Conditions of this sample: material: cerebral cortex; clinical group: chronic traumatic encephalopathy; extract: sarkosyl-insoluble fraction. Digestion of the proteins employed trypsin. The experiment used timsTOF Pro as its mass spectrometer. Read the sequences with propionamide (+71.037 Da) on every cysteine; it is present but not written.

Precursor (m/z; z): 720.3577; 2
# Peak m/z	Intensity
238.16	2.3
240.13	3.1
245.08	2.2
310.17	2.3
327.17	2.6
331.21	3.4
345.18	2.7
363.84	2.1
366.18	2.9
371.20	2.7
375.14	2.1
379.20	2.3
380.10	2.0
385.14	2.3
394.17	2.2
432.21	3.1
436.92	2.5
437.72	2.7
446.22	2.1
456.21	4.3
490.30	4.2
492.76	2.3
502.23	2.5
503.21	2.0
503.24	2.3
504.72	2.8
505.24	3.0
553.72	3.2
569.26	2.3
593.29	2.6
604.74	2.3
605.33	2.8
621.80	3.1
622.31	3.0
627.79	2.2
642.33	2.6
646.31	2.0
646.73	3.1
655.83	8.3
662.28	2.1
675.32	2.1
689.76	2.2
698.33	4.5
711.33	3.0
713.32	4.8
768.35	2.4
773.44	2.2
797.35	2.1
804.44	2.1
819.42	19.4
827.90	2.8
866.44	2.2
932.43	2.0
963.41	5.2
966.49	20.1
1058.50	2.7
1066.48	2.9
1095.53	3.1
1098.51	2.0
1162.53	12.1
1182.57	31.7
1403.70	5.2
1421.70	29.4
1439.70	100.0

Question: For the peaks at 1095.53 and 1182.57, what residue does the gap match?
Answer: With a residue mass of 87.03, serine (S) matches the gap of 87.04.

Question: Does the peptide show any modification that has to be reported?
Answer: No, none.

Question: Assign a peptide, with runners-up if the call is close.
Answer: EKSEFVDDITTR
Assignment confidence: secure

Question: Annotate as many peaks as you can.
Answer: 240.13 is b2-H2O | 327.17 is b3-H2O | 345.18 is b3 | 456.21 is b4-H2O | 490.30 is y4 | 605.33 is y5 | 655.83 is y11²⁺ | 819.42 is y7 | 966.49 is y8 | 1095.53 is y9 | 1182.57 is y10 | 1439.70 is prec

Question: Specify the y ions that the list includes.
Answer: y4, y5, y7, y8, y9, y10 and y11.

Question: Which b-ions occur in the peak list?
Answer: b3.